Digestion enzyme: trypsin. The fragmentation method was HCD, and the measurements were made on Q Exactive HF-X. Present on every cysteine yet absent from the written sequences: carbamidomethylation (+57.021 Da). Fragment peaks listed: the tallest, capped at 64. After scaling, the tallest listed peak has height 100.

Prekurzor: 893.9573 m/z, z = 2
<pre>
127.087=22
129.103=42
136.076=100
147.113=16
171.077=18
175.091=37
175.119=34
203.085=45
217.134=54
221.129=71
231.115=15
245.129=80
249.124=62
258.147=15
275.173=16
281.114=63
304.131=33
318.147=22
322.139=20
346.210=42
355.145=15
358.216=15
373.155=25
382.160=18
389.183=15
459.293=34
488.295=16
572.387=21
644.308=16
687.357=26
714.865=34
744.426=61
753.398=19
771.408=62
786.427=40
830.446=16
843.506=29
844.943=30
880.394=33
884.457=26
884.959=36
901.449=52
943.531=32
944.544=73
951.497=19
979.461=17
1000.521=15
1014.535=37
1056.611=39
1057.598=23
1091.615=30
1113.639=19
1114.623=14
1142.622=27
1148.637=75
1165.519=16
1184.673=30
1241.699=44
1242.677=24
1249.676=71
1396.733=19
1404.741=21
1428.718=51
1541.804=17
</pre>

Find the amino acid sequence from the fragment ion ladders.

For the precursor at m/z 893.9573 in charge state 2+, the neutral mass is 1785.900 Da.

y series, read from the C-terminus, beginning at water plus a proton (19.018):
y1 147.113: +128.095 = K
y2 275.173: +128.060 = Q
y3 346.210: +71.037 = A
y4 459.293: +113.083 = L/I
y5 572.387: +113.094 = L/I
y7 744.426: +172.039 = perhaps D + G (order unknown)
y8 843.506: +99.080 = V
y9 944.544: +101.038 = T
y10 1091.615: +147.071 = F
y11 1148.637: +57.022 = G
y12 1249.676: +101.039 = T
The gap from the last y ion to the whole peptide (MH+) is 537.23, which corresponds to an unresolved gap

Starting from a proton (1.007), the b series reads from the N-terminus:
b2 203.085: +202.078 = perhaps A + M, or D + S, or T + T (order unknown)
b3 304.131: +101.046 = T

b 304.131 plus y 1249.676 differs from the neutral mass plus two protons by 234.11 = perhaps A + Y, or F + S, or H + P (order unknown)

Combined: [202.078 Da]T[234.11 Da]TGFTV[172.039 Da]LLAQK. These steps give only the mass of each gap. L stands for leucine or isoleucine, which have the same mass.

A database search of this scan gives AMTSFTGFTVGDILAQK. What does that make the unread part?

AM accounts for the 202.078 gap (calc. 202.078).
SF accounts for the 234.11 gap (calc. 234.100).
GD accounts for the 172.039 gap (calc. 172.048).
Whole peptide: calculated 1785.897 Da, measured 1785.900.

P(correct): 99%
Fragment matches:
1148.637,y11
944.544,y9
1249.676,y12
744.426,y7
203.085,b2
346.210,y3
129.103,y1-18
175.091,a2
884.959,p-18^2
459.293,y4
304.131,b3
1091.615,y10
843.506,y8
373.155,b4-18
572.387,y5
147.113,y1
275.173,y2
258.147,y2-17